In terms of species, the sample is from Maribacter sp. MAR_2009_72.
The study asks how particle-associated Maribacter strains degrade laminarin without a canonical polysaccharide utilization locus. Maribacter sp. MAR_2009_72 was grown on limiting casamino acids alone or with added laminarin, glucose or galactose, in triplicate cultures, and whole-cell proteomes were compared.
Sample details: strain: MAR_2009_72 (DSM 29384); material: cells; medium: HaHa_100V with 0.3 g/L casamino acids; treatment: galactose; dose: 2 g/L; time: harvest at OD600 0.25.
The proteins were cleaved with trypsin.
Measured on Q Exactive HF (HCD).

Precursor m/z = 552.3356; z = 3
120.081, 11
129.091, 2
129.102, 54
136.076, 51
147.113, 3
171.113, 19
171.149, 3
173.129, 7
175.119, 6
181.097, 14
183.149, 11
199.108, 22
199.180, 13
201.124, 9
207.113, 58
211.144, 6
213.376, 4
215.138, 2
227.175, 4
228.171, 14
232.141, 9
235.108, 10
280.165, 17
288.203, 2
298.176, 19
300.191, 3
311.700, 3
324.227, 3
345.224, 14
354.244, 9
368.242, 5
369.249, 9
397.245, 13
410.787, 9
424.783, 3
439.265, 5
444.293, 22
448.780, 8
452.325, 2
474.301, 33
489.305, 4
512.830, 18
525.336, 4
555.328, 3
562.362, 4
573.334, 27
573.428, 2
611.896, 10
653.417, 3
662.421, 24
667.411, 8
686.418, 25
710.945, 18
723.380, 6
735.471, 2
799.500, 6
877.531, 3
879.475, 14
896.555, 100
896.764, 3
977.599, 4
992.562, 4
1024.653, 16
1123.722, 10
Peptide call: AYPTVVKPILEVIGR
Match probability: 99%
Formula: C78H131N19O20
Calculated mass: 1653.9818 Da
Mass error: +1.9 ppm
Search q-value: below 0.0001
Neutral mass: 1653.985 Da
Fragment assignments: imm. Y (136.076), internal IG (171.113), internal TV-CO (173.129), y1 (175.119), internal PT-H2O (181.097), internal PI-CO (183.149), internal PT (199.108), internal IL-CO (199.180), internal TV (201.124), a2 (207.113), internal PI (211.144), internal IL (227.175), internal VK (228.171), y2 (232.141), b2 (235.108), internal PTV-H2O (280.165), internal PTV (298.176), internal TVV (300.191), internal PIL (324.227), y3 (345.224), internal PTVV (397.245), y4 (444.293), y8++ (448.780), internal KPIL (452.325), y13+++ (474.301), y9++ (512.830), internal PTVVK (525.336), y5-H2O (555.328), y10++ (562.362), y5 (573.334), y11++ (611.896), y12-H2O++ (653.417), y12++ (662.421), y6 (686.418), y13++ (710.945), y7 (799.500), y8 (896.555), y9 (1024.653), y10 (1123.722)